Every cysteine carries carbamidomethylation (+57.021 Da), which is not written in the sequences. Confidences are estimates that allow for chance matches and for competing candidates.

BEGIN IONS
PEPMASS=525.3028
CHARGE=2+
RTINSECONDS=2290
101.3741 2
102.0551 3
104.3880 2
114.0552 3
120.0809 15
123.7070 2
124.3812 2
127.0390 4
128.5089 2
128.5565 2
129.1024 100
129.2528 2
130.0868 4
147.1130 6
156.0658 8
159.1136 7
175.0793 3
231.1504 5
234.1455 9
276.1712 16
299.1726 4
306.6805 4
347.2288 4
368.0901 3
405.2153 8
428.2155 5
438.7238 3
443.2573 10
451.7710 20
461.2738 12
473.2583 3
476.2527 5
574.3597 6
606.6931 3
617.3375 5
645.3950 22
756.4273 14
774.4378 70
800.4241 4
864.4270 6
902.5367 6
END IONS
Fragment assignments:
147.1130: y1 +K
234.1455: y2 +S
347.2288: y3 +L
461.2738: y4 +N
574.3597: y5 +I
645.3950: y6 +A
774.4378: y7 +E
902.5367: y8 +K
451.7710: y8 2+
276.1712: b2 +FK
405.2153: b3 +E
476.2527: b4 +A
129.1024: y1-H2O
130.0868: y1-NH3
756.4273: y7-H2O
299.1726: int(AIN)
428.2155: int(EAIN)
102.0551: immonium E
120.0809: immonium F
Proposed peptide: FKEAINLSK
Assignment confidence: 99%
Molecular formula: C48H80N12O14 | Monoisotopic mass: 1048.5917 Da | Share of listed intensity explained: 80% | Bonds covered: 8 of 8 | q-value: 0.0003

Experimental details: Origin (species): Plasmodium berghei ANKA. Conditions of this sample: strain: ANKA. The protein sample was treated with trypsin for digestion. Instrument: Orbitrap Fusion Lumos.